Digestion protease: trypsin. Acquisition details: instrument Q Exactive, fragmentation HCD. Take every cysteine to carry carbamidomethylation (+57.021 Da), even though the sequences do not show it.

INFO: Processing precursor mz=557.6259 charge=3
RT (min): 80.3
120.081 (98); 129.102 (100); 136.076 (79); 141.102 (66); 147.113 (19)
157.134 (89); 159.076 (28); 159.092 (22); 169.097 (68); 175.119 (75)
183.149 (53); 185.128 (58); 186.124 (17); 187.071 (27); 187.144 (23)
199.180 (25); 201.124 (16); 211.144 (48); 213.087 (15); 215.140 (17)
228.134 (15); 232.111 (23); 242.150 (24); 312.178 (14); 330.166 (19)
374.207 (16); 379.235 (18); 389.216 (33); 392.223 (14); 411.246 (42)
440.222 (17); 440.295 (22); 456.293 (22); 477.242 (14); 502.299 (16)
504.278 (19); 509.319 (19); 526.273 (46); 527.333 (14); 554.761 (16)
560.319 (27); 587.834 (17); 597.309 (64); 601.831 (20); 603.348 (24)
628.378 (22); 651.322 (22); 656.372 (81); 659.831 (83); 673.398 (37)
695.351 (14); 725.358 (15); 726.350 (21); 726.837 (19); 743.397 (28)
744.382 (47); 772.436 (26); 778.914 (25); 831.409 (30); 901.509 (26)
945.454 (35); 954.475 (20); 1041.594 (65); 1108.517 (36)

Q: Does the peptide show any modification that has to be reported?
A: No, none.

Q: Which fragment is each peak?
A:
- y1+, 175.119
- y2+, 312.178
- y3+, 411.246
- y4+, 526.273
- y5+, 597.309
- y6+, 744.382
- y7+, 831.409
- y8+, 945.454
- y9+, 1108.517
- y9++, 554.761
- y11++, 659.831
- y12++, 695.351
- b2+, 185.128
- y11-NH3++, 651.322
- a2+, 157.134
- PLY internal, 374.207
- PAPL internal, 379.235
- immonium F, 120.081
- immonium Y, 136.076

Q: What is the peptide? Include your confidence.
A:
#1 IAPAPLYNSFADVHR [secure, 99%]

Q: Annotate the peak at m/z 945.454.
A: The ion y8+ accounts for m/z 945.454: the last 8 residues (NSFADVHR), charge 1+.

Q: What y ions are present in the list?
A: y1, y2, y3, y4, y5, y6, y7, y8, y9, y11 and y12.

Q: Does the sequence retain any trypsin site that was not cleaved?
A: None were missed.